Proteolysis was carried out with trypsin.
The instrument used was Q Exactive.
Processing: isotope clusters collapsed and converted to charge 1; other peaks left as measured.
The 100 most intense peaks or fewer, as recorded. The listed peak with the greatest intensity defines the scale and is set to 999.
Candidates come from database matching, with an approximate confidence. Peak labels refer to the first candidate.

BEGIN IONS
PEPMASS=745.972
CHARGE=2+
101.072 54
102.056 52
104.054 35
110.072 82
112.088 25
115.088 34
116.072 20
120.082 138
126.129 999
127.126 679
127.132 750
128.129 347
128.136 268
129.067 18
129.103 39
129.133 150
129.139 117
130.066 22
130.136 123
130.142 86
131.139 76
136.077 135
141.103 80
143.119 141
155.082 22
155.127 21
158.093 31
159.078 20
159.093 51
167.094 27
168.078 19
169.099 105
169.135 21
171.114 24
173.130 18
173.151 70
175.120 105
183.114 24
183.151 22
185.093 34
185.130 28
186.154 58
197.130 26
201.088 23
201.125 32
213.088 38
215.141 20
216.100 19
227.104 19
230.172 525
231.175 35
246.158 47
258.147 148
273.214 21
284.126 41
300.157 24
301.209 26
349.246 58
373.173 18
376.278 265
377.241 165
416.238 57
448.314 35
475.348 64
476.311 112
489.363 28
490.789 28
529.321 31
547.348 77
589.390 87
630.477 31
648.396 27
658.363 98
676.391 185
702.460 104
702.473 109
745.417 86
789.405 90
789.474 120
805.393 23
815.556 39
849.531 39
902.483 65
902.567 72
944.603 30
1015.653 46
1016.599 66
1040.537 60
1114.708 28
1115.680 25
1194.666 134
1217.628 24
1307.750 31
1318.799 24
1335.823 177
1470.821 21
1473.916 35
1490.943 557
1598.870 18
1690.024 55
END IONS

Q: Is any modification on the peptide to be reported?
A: Yes, the peptide carries a TMT 6/10/11-plex tag on the N-terminus and a TMT 6/10/11-plex tag on K9.

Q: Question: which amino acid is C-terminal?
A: That is lysine (K).

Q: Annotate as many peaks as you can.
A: tag reporter at 126.129 | tag reporter at 127.132 | tag reporter at 127.126 | prec at 1490.943 | tag ion at 230.172 | tag reporter at 128.129 | tag reporter at 128.136 | y1 at 376.278 | b4 at 676.391 | b1 at 377.241 | tag reporter at 129.133 | immonium F at 120.082 | tag reporter at 130.136 | b5 at 789.474 | tag reporter at 129.139 | b2 at 476.311 | y4 at 702.473 | y3 at 589.390 | tag reporter at 130.142 | b3 at 547.348 | tag reporter at 131.139 | b6 at 902.567 | b7 at 1016.599 | y2 at 475.348 | a1 at 349.246 | immonium E at 102.056 | y5 at 815.556 | tag ion iso1 at 231.175 | a2 at 448.314 | y6 at 944.603 | y8 at 1114.708 | a4 at 648.396 | b8 at 1115.680 | int VAE at 300.157

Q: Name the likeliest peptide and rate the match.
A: [TMT6plex]-FVAEILNVK[TMT6plex]
ID confidence: 0.99
Alternative assignments: -

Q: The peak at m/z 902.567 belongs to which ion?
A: m/z 902.567: b6, the first 6 residues (FVAEIL), charge 1+.

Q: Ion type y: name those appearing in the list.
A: y1, y2, y3, y4, y5, y6 and y8.

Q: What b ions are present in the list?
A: b1, b2, b3, b4, b5, b6, b7 and b8.

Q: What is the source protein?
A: Probable extra-cytoplasmic solute receptor (H16_B2001, Q0JZP1), residues 166 to 174; the same sequence is also encoded elsewhere (other genes: 1).